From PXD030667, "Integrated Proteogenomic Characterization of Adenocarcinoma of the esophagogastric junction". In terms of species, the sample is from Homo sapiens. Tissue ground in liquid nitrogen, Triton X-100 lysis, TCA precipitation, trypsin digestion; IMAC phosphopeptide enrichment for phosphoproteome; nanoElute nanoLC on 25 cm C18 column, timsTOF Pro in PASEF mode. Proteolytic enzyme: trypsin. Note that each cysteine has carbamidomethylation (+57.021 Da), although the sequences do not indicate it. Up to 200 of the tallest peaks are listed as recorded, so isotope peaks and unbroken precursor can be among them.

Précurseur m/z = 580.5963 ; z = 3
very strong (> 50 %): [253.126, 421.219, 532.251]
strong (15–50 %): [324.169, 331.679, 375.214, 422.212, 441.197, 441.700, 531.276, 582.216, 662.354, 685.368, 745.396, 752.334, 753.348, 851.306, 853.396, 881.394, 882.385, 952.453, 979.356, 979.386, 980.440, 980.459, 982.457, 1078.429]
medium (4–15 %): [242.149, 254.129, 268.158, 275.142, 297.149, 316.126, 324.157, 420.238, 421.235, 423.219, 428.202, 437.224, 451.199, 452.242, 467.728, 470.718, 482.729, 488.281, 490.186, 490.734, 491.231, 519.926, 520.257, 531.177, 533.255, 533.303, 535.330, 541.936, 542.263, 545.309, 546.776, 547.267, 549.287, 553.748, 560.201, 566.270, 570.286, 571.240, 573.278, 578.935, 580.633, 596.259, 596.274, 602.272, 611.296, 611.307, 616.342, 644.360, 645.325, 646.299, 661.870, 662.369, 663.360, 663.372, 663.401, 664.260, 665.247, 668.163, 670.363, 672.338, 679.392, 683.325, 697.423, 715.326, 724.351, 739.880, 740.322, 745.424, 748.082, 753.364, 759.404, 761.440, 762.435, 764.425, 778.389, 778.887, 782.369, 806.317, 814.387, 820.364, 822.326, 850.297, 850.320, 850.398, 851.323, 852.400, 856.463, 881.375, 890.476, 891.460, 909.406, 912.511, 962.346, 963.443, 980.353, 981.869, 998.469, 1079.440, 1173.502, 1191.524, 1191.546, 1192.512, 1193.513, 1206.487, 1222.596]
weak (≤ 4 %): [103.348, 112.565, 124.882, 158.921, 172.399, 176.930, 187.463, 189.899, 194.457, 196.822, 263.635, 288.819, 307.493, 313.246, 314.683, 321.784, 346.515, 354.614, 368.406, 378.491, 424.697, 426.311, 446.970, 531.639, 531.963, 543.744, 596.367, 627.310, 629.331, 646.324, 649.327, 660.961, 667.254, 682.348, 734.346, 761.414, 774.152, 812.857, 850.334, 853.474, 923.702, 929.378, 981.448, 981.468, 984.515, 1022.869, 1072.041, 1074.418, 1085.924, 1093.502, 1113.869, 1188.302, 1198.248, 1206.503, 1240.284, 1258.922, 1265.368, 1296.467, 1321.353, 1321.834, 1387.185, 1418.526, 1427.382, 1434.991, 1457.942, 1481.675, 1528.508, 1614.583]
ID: S(ph)PNREWEVLQPAPH (prob. 99%)
PTMs: phosphorylation on S1
Elemental formula: C74H111N22O25P
Theoretical neutral mass: 1738.7828 Da
Bond coverage: 7 of 13
Protein: Nuclear receptor corepressor 1 (NCOR1, O75376)
Protein positions: 999-1012
Specificity: one end was not made by the enzyme
Matched peaks: 242.149 is internal LQ, 253.126 is y2, 254.129 is y2 isotope, 275.142 is y5^2+, 316.126 is internal EW, 324.169 is y3, 331.679 is y6^2+, 421.219 is y4, 437.224 is b4-H3PO4, 441.197 is b7-H3PO4^2+, 441.700 is b7-H3PO4^2+ isotope, 490.186 is b7^2+, 490.734 is b8-H3PO4^2+, 532.251 is y5-NH3, 533.255 is y5-NH3 isotope, 547.267 is b9-H3PO4^2+, 566.270 is b5-H3PO4, 596.259 is b9^2+, 611.307 is b10-H3PO4^2+, 645.325 is y6-NH3, 646.324 is y6-NH3 isotope, 662.354 is y6, 663.360 is y6 isotope, 672.338 is y11-H2O^2+, 683.325 is internal PNREW, 752.334 is b6-H3PO4, 761.440 is y7, 778.389 is y13-NH3^2+, 778.887 is y13-NH3^2+ isotope, 822.326 is a6, 850.320 is b6, 881.394 is b7-H3PO4, 890.476 is y8, 962.346 is b7-NH3, 979.356 is b7, 980.353 is b7 isotope, 980.459 is b8-H3PO4, 981.468 is b8-H3PO4 isotope, 1078.429 is b8, 1079.440 is b8 isotope, 1173.502 is b9-H2O, 1191.524 is b9